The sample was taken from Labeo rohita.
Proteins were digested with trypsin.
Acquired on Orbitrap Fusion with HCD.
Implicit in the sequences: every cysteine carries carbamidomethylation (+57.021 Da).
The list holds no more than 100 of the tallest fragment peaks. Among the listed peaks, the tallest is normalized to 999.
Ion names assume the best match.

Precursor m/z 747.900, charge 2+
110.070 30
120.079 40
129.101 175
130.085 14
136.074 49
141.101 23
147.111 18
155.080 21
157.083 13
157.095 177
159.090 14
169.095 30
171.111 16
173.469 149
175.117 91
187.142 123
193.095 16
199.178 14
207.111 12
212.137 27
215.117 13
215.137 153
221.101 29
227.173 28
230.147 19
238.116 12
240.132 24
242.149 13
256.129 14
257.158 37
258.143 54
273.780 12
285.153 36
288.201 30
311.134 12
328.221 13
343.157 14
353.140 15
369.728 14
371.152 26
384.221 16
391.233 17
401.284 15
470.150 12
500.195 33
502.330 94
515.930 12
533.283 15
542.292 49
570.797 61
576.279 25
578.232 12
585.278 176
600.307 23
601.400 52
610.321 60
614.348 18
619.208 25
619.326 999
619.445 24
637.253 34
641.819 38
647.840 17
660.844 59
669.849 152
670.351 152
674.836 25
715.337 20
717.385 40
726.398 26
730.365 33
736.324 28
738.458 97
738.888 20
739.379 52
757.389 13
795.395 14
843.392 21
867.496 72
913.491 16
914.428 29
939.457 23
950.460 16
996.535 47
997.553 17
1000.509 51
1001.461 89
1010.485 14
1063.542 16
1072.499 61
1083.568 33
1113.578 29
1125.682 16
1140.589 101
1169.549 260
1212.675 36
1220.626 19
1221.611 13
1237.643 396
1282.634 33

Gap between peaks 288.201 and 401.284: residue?
gap=113.083; residue=leucine or isoleucine (L/I); residue mass=113.084

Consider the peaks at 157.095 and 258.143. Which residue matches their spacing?
The separation is 101.048, consistent with threonine (T) at residue mass 101.048.

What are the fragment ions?
175.117 y1, 288.201 y2, 401.284 y3, 502.330 y4, 601.400 y5, 738.458 y6, 369.728 y6^2, 867.496 y7, 996.535 y8, 1083.568 y9, 542.292 y9^2, 1140.589 y10, 570.797 y10^2, 1237.643 y11, 619.326 y11^2, 669.849 y12^2, 157.095 b1, 258.143 b2, 660.844 b12^2, 533.283 y9-H2O^2, 1220.626 y11-NH3, 610.321 y11-H2O^2, 240.132 b2-H2O, 129.101 a1, 230.147 a2, 738.888 parent-H2O^2, 739.379 parent-NH3^2, 155.080 internal PG, 187.142 internal TI-CO, 199.178 internal II-CO, 215.137 internal TI, 227.173 internal II, 238.116 internal TPG-H2O, 256.129 internal TPG, 328.221 internal TII, 343.157 internal TPGS, 371.152 internal PGSE, 500.195 internal PGSEE, 637.253 internal PGSEEH, 110.070 imm(H), 670.351 y12^2 13C

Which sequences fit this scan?
(carb)-LTPGSEEHVTIIR - 85%